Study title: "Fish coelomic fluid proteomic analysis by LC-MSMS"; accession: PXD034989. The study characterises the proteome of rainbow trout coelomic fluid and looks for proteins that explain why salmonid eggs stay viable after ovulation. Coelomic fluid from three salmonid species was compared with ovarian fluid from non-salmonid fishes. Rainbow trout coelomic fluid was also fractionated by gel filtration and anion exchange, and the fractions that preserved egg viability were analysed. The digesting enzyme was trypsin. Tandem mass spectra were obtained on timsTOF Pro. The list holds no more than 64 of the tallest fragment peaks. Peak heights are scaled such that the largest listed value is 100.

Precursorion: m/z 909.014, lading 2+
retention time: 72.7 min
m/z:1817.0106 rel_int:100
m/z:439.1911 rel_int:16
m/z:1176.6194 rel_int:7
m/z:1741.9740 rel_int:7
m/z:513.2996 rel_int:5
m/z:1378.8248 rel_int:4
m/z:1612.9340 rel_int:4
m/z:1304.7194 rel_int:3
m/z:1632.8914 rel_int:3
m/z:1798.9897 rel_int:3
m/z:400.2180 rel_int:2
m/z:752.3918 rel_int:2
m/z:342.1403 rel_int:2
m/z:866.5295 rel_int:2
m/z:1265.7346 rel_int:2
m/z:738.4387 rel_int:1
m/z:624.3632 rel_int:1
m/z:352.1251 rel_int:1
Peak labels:
y(3)	342.14
b(4)	400.22
y(4)	439.19
b(5)	513.30
b(6)-NH3	624.36
b(7)	738.44
y(7)	752.39
y(11)	1176.62
b(12)	1265.73
y(12)	1304.72
b(13)	1378.82
b(15)	1612.93
y(15)	1632.89
b(16)	1741.97
p	1817.01
Best hit: AITNIKPVLDTVLPHEG
Posterior probability: 99%
Competing matches: none
PTMs: none
Theoretical neutral mass: 1816.0094 Da
Matched intensity: 97%
Backbone bonds with an ion: 11 of 16